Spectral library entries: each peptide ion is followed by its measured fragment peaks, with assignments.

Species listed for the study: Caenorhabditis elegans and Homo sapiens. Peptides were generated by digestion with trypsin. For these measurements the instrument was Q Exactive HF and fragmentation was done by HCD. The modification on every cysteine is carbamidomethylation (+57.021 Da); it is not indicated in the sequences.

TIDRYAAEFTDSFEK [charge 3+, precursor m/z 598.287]
peak 129.102 I=35 "y1-H2O"
peak 130.086 I=20 "y1-NH3"
peak 136.076 I=33 "immonium Y"
peak 142.123 I=6
peak 143.081 I=9 "internal AA"
peak 143.118 I=10
peak 147.113 I=38 "y1"
peak 155.082 I=8
peak 157.134 I=13
peak 173.092 I=8 "internal AE-CO"
peak 173.129 I=12
peak 175.119 I=23
peak 176.107 I=6
peak 177.102 I=6
peak 183.150 I=15
peak 185.165 I=6
peak 187.144 I=100 "a2"
peak 199.144 I=8
peak 201.087 I=9 "internal AE"
peak 201.123 I=13
peak 207.113 I=9 "internal YA-CO"
peak 211.144 I=8
peak 213.087 I=8
peak 215.139 I=24 "b2"
peak 227.139 I=7
peak 233.166 I=13
peak 235.108 I=10 "internal YA"
peak 240.134 I=9
peak 249.123 I=14 "internal FT"
peak 258.145 I=24 "y2-H2O"
peak 260.197 I=9
peak 261.159 I=8
peak 266.150 I=10
peak 267.151 I=12
peak 276.156 I=14 "y2"
peak 284.160 I=7
peak 312.179 I=18
peak 346.691 I=9
peak 383.232 I=7
peak 422.228 I=6
peak 423.224 I=9 "y3"
peak 486.274 I=8
peak 510.258 I=22 "y4"
peak 577.274 I=7
peak 625.284 I=19 "y5"
peak 658.372 I=6
peak 678.318 I=6
peak 692.374 I=8 "a6"
peak 699.379 I=10
peak 706.311 I=14
peak 720.366 I=18 "b6"
peak 726.330 I=28 "y6"
peak 750.409 I=7
peak 763.407 I=10 "a7"
peak 789.861 I=18 "y13++"
peak 791.405 I=23 "b7"
peak 812.464 I=11
peak 819.396 I=6
peak 873.404 I=18 "y7"
peak 892.454 I=10 "a8"
peak 920.448 I=34 "b8"
peak 935.478 I=7
peak 968.544 I=8
peak 984.428 I=7 "y8-H2O"
Posterior probability: 99%